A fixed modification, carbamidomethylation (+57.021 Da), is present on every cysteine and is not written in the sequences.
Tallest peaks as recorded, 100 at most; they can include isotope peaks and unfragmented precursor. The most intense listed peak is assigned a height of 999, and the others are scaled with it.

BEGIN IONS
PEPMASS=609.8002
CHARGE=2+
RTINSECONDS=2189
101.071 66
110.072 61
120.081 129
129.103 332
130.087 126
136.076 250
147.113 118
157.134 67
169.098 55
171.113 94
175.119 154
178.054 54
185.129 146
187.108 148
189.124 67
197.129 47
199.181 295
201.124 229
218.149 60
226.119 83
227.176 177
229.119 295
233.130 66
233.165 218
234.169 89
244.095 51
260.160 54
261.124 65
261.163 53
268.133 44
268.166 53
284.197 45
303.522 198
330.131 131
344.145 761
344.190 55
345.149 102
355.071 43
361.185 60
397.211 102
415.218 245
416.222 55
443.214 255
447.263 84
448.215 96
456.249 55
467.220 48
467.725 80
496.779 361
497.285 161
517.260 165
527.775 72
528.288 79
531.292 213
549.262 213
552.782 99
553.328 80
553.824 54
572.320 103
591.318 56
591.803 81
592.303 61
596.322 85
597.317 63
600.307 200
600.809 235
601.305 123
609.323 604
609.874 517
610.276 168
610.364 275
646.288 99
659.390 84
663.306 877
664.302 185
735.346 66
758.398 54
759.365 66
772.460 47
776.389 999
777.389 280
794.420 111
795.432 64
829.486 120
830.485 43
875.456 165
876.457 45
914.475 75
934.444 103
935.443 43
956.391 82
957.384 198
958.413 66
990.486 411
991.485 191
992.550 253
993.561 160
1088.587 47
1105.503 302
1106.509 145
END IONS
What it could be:
#1 IDDVINTSGER 99%
PTMs: none; Theoretical neutral mass: 1217.5888 Da; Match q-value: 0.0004; Neutral mass: 1217.586 Da
Annotated peaks: y(1) 175.119; a(2) 201.124; b(2) 229.119; int(DDV) 330.131; b(3) 344.145; b(3) isotope 345.149; y(3) 361.185; a(4) 415.218; a(4) isotope 416.222; b(4) 443.214; y(4) 448.215; y(5) 549.262; y(6) 663.306; y(7)-NH3 759.365; y(7) 776.389; y(7) isotope 777.389; y(8) 875.456; y(8) isotope 876.457; y(9) 990.486; y(9) isotope 991.485; y(10) 1105.503; y(10) isotope 1106.509

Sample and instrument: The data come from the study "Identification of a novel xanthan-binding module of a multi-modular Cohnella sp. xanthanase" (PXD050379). The sample originates from Cohnella sp. The sample: strain: 56 VKM B-36720; genome: JAZDQE000000000; material: culture supernatant (secretome); extract: in-gel tryptic digest. Protein digestion was performed with trypsin. Precursors were fragmented using HCD; instrument: Q Exactive HF.